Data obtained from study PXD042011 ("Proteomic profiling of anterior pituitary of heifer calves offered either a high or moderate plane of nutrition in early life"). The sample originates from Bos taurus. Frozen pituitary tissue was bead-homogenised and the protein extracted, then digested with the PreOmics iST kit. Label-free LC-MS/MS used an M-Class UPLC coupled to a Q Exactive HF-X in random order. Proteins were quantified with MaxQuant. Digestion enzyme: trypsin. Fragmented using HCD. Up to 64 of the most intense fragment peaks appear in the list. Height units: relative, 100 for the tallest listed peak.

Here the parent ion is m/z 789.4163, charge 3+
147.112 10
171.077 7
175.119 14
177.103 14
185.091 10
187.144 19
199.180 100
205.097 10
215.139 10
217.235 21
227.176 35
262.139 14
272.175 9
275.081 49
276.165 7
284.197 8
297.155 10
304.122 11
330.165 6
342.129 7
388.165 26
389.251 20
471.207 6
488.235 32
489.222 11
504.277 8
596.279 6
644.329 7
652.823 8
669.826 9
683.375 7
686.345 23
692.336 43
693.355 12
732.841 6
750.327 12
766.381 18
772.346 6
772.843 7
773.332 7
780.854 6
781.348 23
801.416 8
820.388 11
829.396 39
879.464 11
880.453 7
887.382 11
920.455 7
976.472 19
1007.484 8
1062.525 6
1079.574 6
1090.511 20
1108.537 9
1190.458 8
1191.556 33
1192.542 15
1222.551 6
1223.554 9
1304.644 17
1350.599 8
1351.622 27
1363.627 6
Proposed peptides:
1) WLQHKPGQSPQSLIYQVSNR: 60%
2) none of these: 40%
Observed mass: 2365.227 Da
Labelled peaks:
175.119 → y1
272.175 → a2
644.329 → b11 2+
766.381 → y6
879.464 → y7
1079.574 → y9